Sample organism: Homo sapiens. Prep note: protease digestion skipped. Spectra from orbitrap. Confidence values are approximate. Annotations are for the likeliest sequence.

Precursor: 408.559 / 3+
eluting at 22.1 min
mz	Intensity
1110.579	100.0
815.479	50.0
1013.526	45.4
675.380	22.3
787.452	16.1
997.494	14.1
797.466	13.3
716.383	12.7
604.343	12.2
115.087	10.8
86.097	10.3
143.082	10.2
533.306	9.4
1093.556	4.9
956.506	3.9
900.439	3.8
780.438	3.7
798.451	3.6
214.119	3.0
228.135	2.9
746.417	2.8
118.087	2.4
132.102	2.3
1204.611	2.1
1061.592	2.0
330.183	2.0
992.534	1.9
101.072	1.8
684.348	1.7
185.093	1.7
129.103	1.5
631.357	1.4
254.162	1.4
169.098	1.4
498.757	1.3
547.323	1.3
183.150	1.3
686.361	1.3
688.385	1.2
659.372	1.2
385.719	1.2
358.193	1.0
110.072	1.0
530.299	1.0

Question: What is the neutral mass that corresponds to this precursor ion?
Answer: The value is 1222.655 Da, the product of (m/z − 1.00728) and 3.

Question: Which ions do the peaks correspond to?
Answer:
* 132.102 = y1
* 686.361 = y6
* 956.506 = y9
* 1013.526 = y10
* 1110.579 = y11
* 498.757 = y10-NH3(2+)
* 1093.556 = y11-NH3
* 183.150 = a2
* 86.097 = imm(L/I)
* 110.072 = imm(H)

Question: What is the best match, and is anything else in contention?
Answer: LPGGGRHSRSSL
How sure: confident

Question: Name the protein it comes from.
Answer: Integral membrane protein DGCR2/IDD (DGCR2, P98153), residues 535 to 546.